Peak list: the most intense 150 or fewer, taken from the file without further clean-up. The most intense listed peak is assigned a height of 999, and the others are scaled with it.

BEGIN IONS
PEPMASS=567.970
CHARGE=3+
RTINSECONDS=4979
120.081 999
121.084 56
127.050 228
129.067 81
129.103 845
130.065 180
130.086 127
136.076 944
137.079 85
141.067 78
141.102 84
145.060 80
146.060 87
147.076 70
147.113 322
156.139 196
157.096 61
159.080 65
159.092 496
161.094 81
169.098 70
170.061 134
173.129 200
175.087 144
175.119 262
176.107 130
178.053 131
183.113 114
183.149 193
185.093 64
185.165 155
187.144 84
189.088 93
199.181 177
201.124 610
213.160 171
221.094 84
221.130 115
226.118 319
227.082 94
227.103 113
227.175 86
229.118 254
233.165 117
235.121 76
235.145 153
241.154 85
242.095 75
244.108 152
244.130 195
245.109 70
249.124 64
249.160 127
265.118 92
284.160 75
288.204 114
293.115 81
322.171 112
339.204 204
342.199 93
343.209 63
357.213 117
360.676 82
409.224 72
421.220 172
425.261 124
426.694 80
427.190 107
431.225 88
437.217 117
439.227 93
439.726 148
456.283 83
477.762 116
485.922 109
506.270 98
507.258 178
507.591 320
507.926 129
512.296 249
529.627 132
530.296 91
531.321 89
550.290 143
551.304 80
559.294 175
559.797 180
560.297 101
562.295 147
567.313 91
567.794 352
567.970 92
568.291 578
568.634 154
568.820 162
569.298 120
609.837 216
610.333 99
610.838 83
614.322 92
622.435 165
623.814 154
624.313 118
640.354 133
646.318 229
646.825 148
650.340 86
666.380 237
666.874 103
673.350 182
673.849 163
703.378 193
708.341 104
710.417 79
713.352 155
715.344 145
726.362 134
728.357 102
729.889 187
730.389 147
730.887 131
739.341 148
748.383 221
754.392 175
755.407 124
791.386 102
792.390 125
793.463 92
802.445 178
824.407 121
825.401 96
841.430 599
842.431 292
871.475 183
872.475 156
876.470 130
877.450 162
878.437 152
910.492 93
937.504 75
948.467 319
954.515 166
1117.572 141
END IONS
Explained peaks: Imm-Y 136.076, Imm-Y iso1 137.079, y1 175.119, b2-H2O 226.118, b2-NH3 227.103, b2 244.130, b5-H2O++ 284.160, y2 288.204, b3-H2O 339.204, b3 357.213, y7++ 421.220, y3 425.261, b4 456.283, y8++ 477.762, y4 512.296, y13+++ 529.627, y9-H2O++ 550.290, y9++ 559.294, y9++ iso1 559.797, y9++ iso2 560.297, p-NH3+++ 562.295, p+++ 567.970, y10++ 623.814, y10++ iso1 624.313, y5 640.354, y11++ 673.350, y11++ iso1 673.849, y12++ 729.889, y12++ iso1 730.389, y12++ iso2 730.887, b6 748.383, y6 754.392, y7-NH3 824.407, y7 841.430, y7 iso1 842.431, y8 954.515, y9 1117.572
Proposed peptide: DKLVEYISNQSHLR
Reliability: 99%
Modified residues: none | Molecular formula: C74H120N22O24 | Calculated mass: 1700.8846 Da | Matched intensity: 30% | Source protein: Carboxypeptidase S (CPS1, P27614) | Organism: Saccharomyces cerevisiae | Neutral mass: 1700.888 Da | Order taken from the database: none

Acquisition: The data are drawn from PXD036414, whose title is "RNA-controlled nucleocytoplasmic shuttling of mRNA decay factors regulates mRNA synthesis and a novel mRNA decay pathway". The sample derives from Saccharomyces cerevisiae. Conditions of this sample: treatment: anti-FLAG pull-down (bait Xrn1-FLAG); extract: SDS-PAGE in-gel tryptic digest. Digestion was done with trypsin. Spectra from Q Exactive, fragmentation method HCD.